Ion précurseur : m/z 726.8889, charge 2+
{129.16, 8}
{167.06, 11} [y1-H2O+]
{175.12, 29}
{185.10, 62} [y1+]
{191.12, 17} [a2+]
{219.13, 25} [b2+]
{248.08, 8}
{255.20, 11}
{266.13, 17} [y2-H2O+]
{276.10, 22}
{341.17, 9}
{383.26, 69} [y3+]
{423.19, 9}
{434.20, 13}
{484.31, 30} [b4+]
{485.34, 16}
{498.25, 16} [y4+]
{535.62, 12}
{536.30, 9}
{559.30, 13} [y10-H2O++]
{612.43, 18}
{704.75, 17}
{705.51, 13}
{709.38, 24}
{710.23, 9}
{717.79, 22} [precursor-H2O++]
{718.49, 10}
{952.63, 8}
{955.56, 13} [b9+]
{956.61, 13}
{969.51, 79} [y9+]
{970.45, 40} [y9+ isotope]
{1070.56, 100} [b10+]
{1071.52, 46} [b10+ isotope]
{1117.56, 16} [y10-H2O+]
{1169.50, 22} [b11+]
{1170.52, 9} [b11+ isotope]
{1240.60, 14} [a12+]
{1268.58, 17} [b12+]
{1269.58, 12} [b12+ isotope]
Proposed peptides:
- AFVR[Label:13C(6)15N(4)]PSGTEDVVR[Label:13C(6)15N(4)] (0.99)
Modifications: a heavy SILAC label on R4 and a heavy SILAC label on R13
Molecular formula: C50[13C]12H101N11[15N]8O20
Calculated monoisotopic mass: 1451.7636 Da
Bonds covered: 6 of 12
Protein's organism: Homo sapiens

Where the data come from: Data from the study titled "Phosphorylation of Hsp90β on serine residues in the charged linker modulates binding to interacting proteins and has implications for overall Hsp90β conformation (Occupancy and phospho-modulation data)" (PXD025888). Species: Homo sapiens. The spectra were recorded on Orbitrap Fusion. Fragment tolerance: 0.5 m/z.